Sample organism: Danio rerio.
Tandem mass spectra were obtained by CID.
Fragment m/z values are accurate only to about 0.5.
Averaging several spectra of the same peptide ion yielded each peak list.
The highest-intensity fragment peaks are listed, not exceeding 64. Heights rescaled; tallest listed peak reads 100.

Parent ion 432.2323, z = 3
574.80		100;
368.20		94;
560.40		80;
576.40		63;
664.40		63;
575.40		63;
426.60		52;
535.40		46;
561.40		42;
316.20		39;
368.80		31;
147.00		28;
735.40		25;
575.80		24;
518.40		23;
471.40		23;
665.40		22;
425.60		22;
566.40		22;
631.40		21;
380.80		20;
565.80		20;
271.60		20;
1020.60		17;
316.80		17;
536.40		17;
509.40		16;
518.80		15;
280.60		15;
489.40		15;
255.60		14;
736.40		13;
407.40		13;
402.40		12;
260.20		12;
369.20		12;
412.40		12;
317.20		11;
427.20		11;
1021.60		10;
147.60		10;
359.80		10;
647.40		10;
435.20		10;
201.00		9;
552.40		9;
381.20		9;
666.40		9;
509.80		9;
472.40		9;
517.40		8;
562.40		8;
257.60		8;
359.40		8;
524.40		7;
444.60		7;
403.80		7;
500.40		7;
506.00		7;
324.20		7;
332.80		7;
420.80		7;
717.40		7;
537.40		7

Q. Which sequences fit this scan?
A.
* KAAMSAAEQFIK (99%)

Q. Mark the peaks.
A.
| m/z | ion |
|---|---|
| 260.20 | y2 |
| 407.40 | y3 |
| 535.40 | y4 |
| 664.40 | y5 |
| 332.80 | y5++ |
| 735.40 | y6 |
| 368.20 | y6++ |
| 403.80 | y7++ |
| 402.40 | b4 |
| 489.40 | b5 |
| 560.40 | b6 |
| 280.60 | b6++ |
| 631.40 | b7 |
| 316.20 | b7++ |
| 380.80 | b8++ |
| 444.60 | b9++ |
| 574.80 | b11++ |
| 517.40 | y4-H2O |
| 647.40 | y5-NH3 |
| 717.40 | y6-H2O |
| 359.40 | y6-H2O++ |
| 471.40 | b5-H2O |
| 509.40 | b10-H2O++ |
| 518.40 | b10++ or y4-NH3 |
| 426.60 | p-H2O+++ |
| 472.40 | b5-H2O 13C |
| 536.40 | y4 13C |
| 665.40 | y5 13C |
| 736.40 | y6 13C |